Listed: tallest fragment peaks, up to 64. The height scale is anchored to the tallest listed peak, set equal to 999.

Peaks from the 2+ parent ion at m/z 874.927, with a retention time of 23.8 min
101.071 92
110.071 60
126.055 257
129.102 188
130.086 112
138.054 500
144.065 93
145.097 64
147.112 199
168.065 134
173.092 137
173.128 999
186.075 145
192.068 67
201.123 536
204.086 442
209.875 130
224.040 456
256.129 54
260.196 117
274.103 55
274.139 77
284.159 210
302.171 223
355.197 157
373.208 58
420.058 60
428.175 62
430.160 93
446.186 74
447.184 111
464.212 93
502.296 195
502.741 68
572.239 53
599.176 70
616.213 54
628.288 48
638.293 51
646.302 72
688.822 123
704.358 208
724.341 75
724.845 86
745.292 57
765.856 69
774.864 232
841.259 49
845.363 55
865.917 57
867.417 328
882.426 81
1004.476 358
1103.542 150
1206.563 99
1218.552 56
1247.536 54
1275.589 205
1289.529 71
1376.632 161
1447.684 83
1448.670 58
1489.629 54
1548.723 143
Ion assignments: 147.112 [y1 +K] | 260.196 [y2 +I] | 502.296 [y4 +NQ] | 704.358 [y6 +SD] | 867.417 [y7 +Y] | 1004.476 [y8 +H] | 502.741 [y8^2+] | 1103.542 [y9 +V] | 1275.589 [y11 +GD] | 638.293 [y11^2+] | 1376.632 [y12 +T] | 688.822 [y12^2+] | 1447.684 [y13 +A] | 724.341 [y13^2+] | 1548.723 [y14 +T] | 774.864 [y14^2+] | 201.123 [b2 +TV] | 302.171 [b3 +T] | 373.208 [b4 +A] | 646.302 [b7 +TGD] | 882.426 [b9 +VH] | 129.102 [y1-H2O] | 130.086 [y1-NH3] | 765.856 [y14-H2O^2+] | 284.159 [b3-H2O] | 355.197 [b4-H2O] | 628.288 [b7-H2O] | 173.128 [a2] | 865.917 [precursor-H2O^2+] | 145.097 [internal TA-CO] | 173.092 [internal TA] | 256.129 [internal TAT-H2O] | 274.103 [internal TGD] | 274.139 [internal TAT] | 101.071 [imm Q] | 110.071 [imm H] | 724.845 [y13^2+ iso1]
Proposed peptides: {"TVTATGDVHYSDNQIK": "99%"}
PTMs: none | Monoisotopic mass: 1747.8377 Da | Backbone bonds with an ion: 11 of 15 | Neutral mass: 1747.839 Da

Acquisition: Digestion: trypsin. Mass spectrometer: Q Exactive HF.